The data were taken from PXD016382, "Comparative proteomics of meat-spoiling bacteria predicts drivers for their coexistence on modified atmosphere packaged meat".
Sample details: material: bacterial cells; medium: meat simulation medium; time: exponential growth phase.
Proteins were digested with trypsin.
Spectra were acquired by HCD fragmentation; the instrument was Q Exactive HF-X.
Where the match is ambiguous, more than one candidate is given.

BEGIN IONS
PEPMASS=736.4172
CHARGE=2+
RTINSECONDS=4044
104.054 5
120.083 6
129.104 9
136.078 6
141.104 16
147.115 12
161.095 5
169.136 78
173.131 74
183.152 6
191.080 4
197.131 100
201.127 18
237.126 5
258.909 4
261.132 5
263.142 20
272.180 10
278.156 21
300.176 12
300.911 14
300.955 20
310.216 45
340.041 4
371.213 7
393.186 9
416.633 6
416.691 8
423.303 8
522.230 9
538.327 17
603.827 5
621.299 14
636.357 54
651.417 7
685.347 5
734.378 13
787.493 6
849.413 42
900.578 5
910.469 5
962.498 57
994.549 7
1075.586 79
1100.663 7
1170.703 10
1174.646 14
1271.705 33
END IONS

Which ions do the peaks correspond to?
147.115 [y1+], 278.156 [y2+], 393.186 [y3+], 522.230 [y4+], 621.299 [y5+], 734.378 [y6+], 849.413 [y7+], 962.498 [y8+], 1075.586 [y9+], 1174.646 [y10+], 1271.705 [y11+], 636.357 [y11++], 201.127 [b2+], 129.104 [y1-H2O+], 261.132 [y2-NH3+], 416.691 [y7-NH3++], 173.131 [a2+], 169.136 [VP-CO internal], 197.131 [VP internal], 310.216 [PVI internal], 423.303 [PVIL internal], 538.327 [PVILD internal], 651.417 [PVILDI internal], 104.054 [immonium M]

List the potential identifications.
TVPVILDIVEDMK
Assignment confidence: 0.99

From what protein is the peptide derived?
6-phospho-beta-glucosidase (RAK27_07060, A0AAW9JP56, Carnobacterium maltaromaticum), residues 125 to 137.